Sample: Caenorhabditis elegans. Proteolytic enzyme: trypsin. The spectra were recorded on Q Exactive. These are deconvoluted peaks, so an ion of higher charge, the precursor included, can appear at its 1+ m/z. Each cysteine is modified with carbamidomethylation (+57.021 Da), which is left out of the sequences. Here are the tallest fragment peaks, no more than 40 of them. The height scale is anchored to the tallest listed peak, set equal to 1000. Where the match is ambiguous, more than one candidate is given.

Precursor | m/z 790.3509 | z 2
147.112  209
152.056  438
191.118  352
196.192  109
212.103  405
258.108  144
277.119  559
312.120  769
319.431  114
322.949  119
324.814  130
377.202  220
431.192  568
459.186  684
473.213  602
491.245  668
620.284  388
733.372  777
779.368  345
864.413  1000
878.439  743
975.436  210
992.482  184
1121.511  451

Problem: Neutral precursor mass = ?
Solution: 1578.687 Da = 2 × (m/z − 1.00728).

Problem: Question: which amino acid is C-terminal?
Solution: K = lysine.

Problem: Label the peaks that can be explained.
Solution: 147.112 (y1), 258.108 (EQ internal), 277.119 (FE internal), 312.120 (b3), 377.202 (y3), 431.192 (a4), 459.186 (b4), 491.245 (y4), 620.284 (y5), 733.372 (y6), 864.413 (y7), 975.436 (y8-NH3), 1121.511 (y9)

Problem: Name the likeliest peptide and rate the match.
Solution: [Gln->pyro-Glu]-QEAFEQMLENTEK (0.99)

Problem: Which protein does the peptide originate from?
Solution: Protein MAK16 homolog (C16A3.6, Q18035), residues 183 to 195.

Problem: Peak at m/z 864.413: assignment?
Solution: The ion y7 gives the peak at m/z 864.413; it corresponds to the last 7 residues (MLENTEK), charge 1+.